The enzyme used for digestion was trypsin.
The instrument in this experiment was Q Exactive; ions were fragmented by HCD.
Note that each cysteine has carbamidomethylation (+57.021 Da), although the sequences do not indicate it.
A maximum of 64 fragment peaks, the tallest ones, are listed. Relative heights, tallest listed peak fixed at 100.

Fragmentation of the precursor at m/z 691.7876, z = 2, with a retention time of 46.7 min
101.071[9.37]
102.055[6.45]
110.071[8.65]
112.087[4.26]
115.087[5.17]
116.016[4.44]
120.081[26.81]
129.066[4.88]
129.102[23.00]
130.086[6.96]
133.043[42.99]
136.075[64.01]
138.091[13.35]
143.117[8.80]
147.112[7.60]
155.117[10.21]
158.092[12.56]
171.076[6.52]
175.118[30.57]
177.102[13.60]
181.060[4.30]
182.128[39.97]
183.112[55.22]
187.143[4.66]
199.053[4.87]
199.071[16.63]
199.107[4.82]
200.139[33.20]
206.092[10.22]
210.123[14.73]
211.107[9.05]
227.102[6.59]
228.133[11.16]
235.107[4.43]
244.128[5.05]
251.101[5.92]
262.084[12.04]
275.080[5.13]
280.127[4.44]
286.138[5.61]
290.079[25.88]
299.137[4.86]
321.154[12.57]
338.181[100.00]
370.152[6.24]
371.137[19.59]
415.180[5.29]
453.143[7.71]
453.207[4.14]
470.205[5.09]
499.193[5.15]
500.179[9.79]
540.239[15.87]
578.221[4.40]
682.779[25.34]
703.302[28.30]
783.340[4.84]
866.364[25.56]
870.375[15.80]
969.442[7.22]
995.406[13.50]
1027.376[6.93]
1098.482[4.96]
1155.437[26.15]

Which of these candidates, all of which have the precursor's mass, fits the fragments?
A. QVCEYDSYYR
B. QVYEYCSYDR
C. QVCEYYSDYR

Chosen: C (QVCEYYSDYR). Matching b and y ions: 8 for A, 6 for B and 10 for C.

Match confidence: 0.99
Peak assignments: a1 (101.071), immonium E (102.055), immonium R-NH3 (112.087), immonium C(cam) (133.043), immonium Y (136.075), y1-NH3 (158.092), y1 (175.118), a2 (200.139), b2-H2O (210.123), b2-NH3 (211.107), b2 (228.133), internal-YS (251.101), internal-CE-CO (262.084), internal-CE (290.079), y2-NH3 (321.154), y2 (338.181), b3-H2O (370.152), b3-NH3 (371.137), internal-CEY (453.143), y3 (453.207), b4-H2O (499.193), b4-NH3 (500.179), y4 (540.239), y8++ (578.221), prec-H2O++ (682.779), y5 (703.302), y6 (866.364), y7 (995.406), b8-H2O (1027.376), y8 (1155.437)